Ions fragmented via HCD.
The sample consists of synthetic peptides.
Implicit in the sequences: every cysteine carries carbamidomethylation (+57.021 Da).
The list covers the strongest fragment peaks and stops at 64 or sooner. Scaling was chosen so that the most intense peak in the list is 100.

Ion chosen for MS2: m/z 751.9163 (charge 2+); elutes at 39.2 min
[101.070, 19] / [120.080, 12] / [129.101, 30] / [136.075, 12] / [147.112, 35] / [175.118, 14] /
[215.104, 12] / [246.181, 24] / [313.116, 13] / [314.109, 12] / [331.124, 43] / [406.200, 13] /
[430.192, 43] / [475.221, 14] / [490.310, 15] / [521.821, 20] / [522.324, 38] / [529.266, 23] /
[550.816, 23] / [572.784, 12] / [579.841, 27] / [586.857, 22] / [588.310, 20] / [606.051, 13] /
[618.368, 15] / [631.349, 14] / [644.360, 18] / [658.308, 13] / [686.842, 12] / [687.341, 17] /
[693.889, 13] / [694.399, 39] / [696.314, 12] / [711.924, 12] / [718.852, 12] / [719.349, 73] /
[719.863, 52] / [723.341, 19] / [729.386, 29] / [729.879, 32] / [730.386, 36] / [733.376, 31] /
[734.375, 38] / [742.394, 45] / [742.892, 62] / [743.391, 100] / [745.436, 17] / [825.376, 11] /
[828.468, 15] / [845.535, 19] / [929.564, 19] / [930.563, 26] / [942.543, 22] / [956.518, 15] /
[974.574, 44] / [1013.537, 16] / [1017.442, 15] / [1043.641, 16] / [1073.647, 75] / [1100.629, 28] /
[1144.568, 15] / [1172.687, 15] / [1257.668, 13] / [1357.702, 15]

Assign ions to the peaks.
{"147.11": "y1 +K", "246.18": "y2 +V", "490.31": "y4 +ML", "618.37": "y5 +Q", "845.54": "y7 +KV", "974.57": "y8 +E", "1073.65": "y9 +V", "1172.69": "y10 +V", "586.86": "y10++", "694.40": "y12++ +SQ", "331.12": "b3 +DSQ", "430.19": "b4 +V", "529.27": "b5 +V", "658.31": "b6 +E", "1013.54": "b9 +KVQ", "1144.57": "b10 +M", "572.78": "b10++", "1257.67": "b11 +L", "129.10": "y1-H2O", "313.12": "b3-H2O", "743.39": "precursor-NH3++", "101.07": "imm(Q)"}

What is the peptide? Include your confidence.
DSQVVEKVQMLVK
Match confidence: high

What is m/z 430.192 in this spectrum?
That's b4 at m/z 430.192, in other words the first 4 residues (DSQV), charge 1+.